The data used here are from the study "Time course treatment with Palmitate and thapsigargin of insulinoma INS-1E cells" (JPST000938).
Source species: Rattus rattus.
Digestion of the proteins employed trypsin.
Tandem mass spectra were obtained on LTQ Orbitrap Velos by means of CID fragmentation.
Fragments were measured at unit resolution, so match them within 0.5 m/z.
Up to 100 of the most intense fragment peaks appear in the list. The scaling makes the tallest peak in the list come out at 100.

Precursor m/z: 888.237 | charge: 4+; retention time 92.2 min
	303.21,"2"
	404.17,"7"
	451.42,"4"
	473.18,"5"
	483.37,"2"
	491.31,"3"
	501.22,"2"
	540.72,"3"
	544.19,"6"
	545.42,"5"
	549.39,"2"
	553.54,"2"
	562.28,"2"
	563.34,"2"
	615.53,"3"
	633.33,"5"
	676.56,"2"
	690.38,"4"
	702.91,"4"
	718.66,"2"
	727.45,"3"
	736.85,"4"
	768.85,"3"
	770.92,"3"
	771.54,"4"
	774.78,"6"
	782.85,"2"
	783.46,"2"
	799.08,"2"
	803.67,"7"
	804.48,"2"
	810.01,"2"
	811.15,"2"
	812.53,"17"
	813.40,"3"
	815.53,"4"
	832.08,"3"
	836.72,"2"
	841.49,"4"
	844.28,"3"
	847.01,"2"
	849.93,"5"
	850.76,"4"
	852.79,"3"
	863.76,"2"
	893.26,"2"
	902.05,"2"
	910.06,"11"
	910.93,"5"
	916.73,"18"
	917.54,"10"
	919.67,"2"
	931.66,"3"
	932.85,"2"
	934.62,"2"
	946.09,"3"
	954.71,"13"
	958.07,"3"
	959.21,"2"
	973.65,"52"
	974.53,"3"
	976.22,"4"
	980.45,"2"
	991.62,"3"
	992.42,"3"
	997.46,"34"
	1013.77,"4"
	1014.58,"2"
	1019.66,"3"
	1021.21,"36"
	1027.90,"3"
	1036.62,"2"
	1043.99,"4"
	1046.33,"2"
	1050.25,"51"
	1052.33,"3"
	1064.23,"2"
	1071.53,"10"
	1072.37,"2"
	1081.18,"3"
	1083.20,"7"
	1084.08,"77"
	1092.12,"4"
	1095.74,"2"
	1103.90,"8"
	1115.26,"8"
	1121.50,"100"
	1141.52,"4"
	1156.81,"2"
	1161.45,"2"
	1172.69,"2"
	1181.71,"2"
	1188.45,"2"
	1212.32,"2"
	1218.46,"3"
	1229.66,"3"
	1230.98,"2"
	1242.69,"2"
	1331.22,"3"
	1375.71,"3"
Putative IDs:
#1 (+42.01)-M(+15.99)ITSAAGIISLLDEEEPQLK(+304.21)EFALHK(+304.21)	99%
Modified residues: acetylation on the N-terminus, oxidation on M1, an iTRAQ 8-plex tag on K20 and an iTRAQ 8-plex tag on K26
Chemical formula: C145[13C]14H261N37[15N]2O49S
Share of listed intensity explained: 23%
Bond coverage: 12 of 25
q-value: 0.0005
Neutral mass: 3548.919 Da
Labelled peaks:
451.42,y1
919.67,y5
910.06,y10^2
1103.90,y13^2
812.53,y15^3
954.71,y19^3
973.65,y20^3
303.21,b2
404.17,b3
491.31,b4
562.28,b5
633.33,b6
690.38,b7
1229.66,b12
1115.26,y25-H2O^3
916.73,b9 or y18^3